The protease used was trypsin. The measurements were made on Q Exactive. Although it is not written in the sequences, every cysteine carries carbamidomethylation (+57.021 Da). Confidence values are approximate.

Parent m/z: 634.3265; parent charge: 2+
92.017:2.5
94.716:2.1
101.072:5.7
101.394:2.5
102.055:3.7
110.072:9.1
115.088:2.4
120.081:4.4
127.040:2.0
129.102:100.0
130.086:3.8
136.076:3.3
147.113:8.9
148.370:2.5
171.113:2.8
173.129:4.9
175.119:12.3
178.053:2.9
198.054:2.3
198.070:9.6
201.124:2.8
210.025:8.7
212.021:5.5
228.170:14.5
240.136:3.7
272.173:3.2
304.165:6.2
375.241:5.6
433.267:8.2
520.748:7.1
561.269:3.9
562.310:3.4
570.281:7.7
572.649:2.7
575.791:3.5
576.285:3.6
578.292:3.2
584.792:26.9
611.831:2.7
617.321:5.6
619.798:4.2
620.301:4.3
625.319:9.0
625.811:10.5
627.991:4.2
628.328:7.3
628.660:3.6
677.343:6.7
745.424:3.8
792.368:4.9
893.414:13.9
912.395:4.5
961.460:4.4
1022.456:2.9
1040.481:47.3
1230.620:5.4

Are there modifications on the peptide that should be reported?
No reportable modification.

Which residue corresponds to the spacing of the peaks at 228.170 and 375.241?
The spacing of 147.071 matches phenylalanine (F), whose residue mass is 147.068.

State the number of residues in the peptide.
10 residues in total.

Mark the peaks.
{"147.113": "y1", "562.310": "y4", "677.343": "y5", "792.368": "y6", "893.414": "y7", "1040.481": "y8", "520.748": "y8++", "584.792": "y9++", "228.170": "b2", "375.241": "b3", "561.269": "b9++", "129.102": "y1-H2O", "130.086": "y1-NH3", "575.791": "y9-H2O++", "576.285": "y9-NH3++", "625.319": "precursor-H2O++", "625.811": "precursor-NH3++", "120.081": "immonium F"}

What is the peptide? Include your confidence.
VKFTDDRVCK
Estimated probability: 0.99
Next best: n/a

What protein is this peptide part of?
Putative RNA-binding protein Luc7-like 1 (LUC7L, Q9NQ29, Homo sapiens), residues 28 to 37; number of other genes with the same peptide: 1.